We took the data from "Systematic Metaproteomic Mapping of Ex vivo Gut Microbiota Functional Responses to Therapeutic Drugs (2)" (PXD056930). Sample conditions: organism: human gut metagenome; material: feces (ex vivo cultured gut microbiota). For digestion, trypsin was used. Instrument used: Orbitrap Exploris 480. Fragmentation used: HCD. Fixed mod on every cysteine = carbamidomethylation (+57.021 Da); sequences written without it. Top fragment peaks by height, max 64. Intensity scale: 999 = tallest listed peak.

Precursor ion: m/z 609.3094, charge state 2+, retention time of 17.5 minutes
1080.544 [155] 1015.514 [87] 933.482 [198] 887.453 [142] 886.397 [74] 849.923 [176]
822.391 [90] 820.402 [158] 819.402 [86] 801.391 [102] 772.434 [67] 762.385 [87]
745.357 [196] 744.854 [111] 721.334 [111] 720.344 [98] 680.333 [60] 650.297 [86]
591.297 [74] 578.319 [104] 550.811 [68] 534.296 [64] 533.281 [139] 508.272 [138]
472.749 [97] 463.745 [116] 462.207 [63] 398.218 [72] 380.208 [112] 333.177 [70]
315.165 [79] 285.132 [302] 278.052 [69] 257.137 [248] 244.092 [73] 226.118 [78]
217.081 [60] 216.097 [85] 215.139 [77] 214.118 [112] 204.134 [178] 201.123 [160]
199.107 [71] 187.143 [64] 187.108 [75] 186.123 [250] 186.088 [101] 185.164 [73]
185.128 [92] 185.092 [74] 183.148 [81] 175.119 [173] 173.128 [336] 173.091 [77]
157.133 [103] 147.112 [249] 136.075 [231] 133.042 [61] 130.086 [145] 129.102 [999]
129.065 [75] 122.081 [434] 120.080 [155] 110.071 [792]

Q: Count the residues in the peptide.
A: A total of 11 residues.

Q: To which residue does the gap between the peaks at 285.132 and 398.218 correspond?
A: Gap 113.086: leucine or isoleucine (L/I), residue mass 113.084.

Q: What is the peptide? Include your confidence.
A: HFIVASTEEGK, probability 99%

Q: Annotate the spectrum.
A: [(147.112, "y1"), (204.134, "y2"), (333.177, "y3"), (650.297, "y6"), (721.334, "y7"), (820.402, "y8"), (933.482, "y9"), (1080.544, "y10"), (285.132, "b2"), (398.218, "b3"), (129.102, "y1-H2O"), (130.086, "y1-NH3"), (186.123, "y2-H2O"), (187.108, "y2-NH3"), (315.165, "y3-H2O"), (380.208, "b3-H2O"), (257.137, "a2"), (110.071, "Imm-H"), (120.080, "Imm-F")]

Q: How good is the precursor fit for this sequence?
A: The deviation from the calculated m/z of 609.3117 is -3.7 ppm.